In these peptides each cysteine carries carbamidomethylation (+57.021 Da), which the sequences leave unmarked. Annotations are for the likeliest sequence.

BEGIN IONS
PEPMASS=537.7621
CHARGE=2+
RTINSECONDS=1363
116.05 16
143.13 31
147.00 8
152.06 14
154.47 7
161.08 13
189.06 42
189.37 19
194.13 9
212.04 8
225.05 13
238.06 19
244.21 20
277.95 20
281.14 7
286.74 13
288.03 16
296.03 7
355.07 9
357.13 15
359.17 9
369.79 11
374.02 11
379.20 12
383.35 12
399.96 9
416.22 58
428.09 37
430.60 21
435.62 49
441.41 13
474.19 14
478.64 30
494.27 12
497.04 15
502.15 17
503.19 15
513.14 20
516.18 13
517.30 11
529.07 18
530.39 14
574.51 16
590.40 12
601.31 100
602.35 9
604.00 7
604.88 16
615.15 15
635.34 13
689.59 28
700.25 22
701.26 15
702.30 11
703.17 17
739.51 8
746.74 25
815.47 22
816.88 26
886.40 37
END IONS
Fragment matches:
mz,ion
416.22,y4
530.39,y5
601.31,y6
700.25,y7
815.47,y8
886.40,y9
494.27,y10²⁺
189.06,b2
474.19,b5
357.13,b4-H2O
739.51,b8-NH3
161.08,a2
602.35,y6 M+1
Best hit: STADVANPSGR
Chance of being right: 0.99
Close rivals: none
Formula: C42H71N15O18
Calculated mass: 1073.5102 Da
Precursor error: -0.5 ppm
Cleavages seen: 7 of 10
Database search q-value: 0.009
Protein: SAP domain-containing protein (CHLRE_15g635650v5, A0A0M5MUP5)
Location: 2103-2113
Taxon: Chlamydomonas reinhardtii

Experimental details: Taxon: Chlamydomonas reinhardtii. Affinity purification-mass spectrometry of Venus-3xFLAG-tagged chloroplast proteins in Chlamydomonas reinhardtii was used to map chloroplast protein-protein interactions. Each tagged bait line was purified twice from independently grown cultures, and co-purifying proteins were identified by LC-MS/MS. Sample details: material: cells; genotype: expressing Venus-3xFLAG-tagged chloroplast protein; treatment: anti-FLAG affinity purification; medium: TP medium, air bubbling, 150 umol photons m-2 s-1 light; extract: FLAG pull-down eluate, in-gel tryptic digest. enzyme=trypsin. The peptides were measured on Orbitrap Fusion Lumos. Fragment tolerance: 0.5 m/z.